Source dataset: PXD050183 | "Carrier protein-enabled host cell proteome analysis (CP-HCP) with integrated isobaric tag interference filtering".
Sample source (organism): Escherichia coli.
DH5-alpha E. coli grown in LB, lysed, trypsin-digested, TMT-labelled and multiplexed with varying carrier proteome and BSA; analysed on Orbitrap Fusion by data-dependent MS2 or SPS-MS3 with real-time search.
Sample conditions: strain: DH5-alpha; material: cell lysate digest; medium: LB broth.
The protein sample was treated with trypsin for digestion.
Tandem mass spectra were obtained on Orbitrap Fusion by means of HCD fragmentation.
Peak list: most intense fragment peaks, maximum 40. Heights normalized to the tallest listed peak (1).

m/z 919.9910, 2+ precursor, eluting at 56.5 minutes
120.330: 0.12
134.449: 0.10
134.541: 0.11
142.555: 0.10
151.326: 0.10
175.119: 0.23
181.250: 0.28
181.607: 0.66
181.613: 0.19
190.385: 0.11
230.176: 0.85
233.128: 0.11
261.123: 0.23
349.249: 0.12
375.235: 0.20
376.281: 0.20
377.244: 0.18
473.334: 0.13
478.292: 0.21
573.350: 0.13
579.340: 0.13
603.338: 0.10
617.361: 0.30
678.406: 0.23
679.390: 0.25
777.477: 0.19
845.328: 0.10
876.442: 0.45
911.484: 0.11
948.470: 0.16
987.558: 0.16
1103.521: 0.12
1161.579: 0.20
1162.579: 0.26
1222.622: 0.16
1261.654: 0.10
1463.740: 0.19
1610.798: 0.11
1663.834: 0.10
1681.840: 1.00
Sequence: (tmt)-FTTVVADSGDIESIR (prob. 0.99)
Modifications: a TMT 6/10/11-plex tag on the N-terminus; Theoretical neutral mass: 1837.9624 Da; Error: +2.7 ppm; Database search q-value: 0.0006; Neutral mass: 1837.967 Da; Termini: one end was not made by the enzyme
Ion assignments:
120.330: 0.12 ?
134.449: 0.10 ?
134.541: 0.11 ?
142.555: 0.10 ?
151.326: 0.10 ?
175.119: 0.23 y_1
181.250: 0.28 ?
181.607: 0.66 ?
181.613: 0.19 ?
190.385: 0.11 ?
230.176: 0.85 ?
233.128: 0.11 ?
261.123: 0.23 ?
349.249: 0.12 a_1
375.235: 0.20 y_3
376.281: 0.20 ?
377.244: 0.18 b_1
473.334: 0.13 ?
478.292: 0.21 b_2
573.350: 0.13 ?
579.340: 0.13 b_3
603.338: 0.10 ?
617.361: 0.30 y_5
678.406: 0.23 b_4
679.390: 0.25 ?
777.477: 0.19 b_5
845.328: 0.10 ?
876.442: 0.45 y_8
911.484: 0.11 precursor-NH3(2+)
948.470: 0.16 ?
987.558: 0.16 ?
1103.521: 0.12 ?
1161.579: 0.20 y_11
1162.579: 0.26 y_11 isotope
1222.622: 0.16 b_10
1261.654: 0.10 ?
1463.740: 0.19 ?
1610.798: 0.11 ?
1663.834: 0.10 ?
1681.840: 1.00 ?